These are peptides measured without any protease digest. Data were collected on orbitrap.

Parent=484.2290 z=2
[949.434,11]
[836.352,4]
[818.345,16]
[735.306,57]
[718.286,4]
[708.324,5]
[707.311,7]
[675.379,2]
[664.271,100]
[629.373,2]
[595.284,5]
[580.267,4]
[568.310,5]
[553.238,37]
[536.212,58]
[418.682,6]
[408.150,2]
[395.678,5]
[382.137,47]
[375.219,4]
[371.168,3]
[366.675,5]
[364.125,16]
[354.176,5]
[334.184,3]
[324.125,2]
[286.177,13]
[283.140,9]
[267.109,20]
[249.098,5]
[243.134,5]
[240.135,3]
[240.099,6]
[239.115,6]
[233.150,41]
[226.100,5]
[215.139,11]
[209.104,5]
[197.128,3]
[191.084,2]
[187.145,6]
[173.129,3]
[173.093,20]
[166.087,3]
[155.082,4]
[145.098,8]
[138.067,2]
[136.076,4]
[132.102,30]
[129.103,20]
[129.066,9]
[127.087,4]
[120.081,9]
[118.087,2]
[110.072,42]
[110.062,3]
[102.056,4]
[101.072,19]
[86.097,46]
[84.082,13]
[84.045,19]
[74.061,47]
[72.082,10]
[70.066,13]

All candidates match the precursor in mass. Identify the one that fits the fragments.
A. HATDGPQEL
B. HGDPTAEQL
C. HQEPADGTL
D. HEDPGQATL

D; HEDPGQATL.

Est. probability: 99%
Peak labels: y(1) = 132.10; y(2) = 233.15; b(2) = 267.11; b(3) = 382.14; b(4)²⁺ = 240.10; b(5) = 536.21; b(6) = 664.27; b(7) = 735.31; b(8) = 836.35; b(8)²⁺ = 418.68; y(2)-H2O = 215.14; y(3)-H2O = 286.18; y(6)-H2O = 568.31; b(2)-H2O = 249.10; b(3)-H2O = 364.13; b(6)-NH3²⁺ = 324.13; b(7)-NH3 = 718.29; b(8)-H2O = 818.35; a(2) = 239.12; a(7) = 707.31; int(PG-CO) = 127.09; int(AT-CO) = 145.10; int(PG) = 155.08; int(AT) = 173.09; int(PGQ) = 283.14; int(PGQA) = 354.18; immonium P = 70.07; immonium T = 74.06; immonium E-H2O = 84.05; immonium L/I = 86.10; immonium Q = 101.07; immonium E = 102.06; immonium H = 110.07